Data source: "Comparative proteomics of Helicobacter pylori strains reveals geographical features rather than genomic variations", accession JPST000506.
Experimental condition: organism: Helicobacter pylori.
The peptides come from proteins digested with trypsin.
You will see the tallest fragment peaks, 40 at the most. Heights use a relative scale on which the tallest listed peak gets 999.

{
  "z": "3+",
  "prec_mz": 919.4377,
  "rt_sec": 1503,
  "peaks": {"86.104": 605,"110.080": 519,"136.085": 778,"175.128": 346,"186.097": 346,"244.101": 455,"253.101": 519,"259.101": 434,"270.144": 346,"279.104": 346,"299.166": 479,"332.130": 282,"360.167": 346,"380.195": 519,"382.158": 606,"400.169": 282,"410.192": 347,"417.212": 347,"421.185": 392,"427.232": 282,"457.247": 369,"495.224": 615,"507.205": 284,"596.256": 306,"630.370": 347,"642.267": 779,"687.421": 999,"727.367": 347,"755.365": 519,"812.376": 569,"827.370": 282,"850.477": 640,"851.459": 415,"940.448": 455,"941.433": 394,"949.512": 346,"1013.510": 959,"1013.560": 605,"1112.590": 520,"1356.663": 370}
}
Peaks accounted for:
- 687.42: y6
- 850.48: y7
- 1013.56: y8
- 1112.59: y9
- 1356.66: y11
- 380.20: b3
- 495.22: b4
- 755.37: b6
- 940.45: b8
- 507.21: DEVY internal
Assignment: IEHDFIGQMEISDEVYYGIQTLR (prob. 90%)
Formula: C123H186N30O40S; Error: -9.1 ppm; Backbone bonds with an ion: 9 of 22; Protein's organism: Helicobacter pylori